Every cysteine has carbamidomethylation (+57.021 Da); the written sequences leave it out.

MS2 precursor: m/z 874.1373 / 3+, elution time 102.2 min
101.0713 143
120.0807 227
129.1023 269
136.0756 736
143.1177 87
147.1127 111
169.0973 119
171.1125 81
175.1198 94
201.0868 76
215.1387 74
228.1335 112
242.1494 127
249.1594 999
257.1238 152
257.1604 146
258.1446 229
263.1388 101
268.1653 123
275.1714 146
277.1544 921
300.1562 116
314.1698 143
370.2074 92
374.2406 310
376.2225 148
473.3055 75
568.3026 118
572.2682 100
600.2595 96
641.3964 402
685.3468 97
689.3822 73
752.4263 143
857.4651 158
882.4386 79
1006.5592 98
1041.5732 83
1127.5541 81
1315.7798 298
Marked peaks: y1 at 147.1127; y2 at 275.1714; y3 at 374.2406; y4 at 473.3055; y6 at 641.3964; y8 at 857.4651; b2 at 277.1544; b3 at 376.2225; b5 at 600.2595; y1-H2O at 129.1023; y2-H2O at 257.1604; y2-NH3 at 258.1446; y7-H2O at 752.4263; a2 at 249.1594; a5 at 572.2682; internal VA-CO at 143.1177; internal PA at 169.0973; internal VA at 171.1125; internal VQ at 228.1335; internal IQ at 242.1494; internal QQ at 257.1238; internal YV at 263.1388; internal PAV at 268.1653; internal IQQ at 370.2074; imm(Q) at 101.0713; imm(Y) at 136.0756
Call: IYVAELIQQLQQQALSEPAVVQK and an aluminium ion in place of three protons (+23.958 Da), position not fixed by the fragments
Posterior probability: 40%
Close rivals: none

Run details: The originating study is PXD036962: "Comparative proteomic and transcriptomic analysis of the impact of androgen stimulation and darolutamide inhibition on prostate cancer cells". Sample: Homo sapiens. Sample conditions: strain: VCaP; material: prostate cancer cell line. The enzyme used for digestion was trypsin. Mass spectrometer Q Exactive Plus, fragmentation HCD.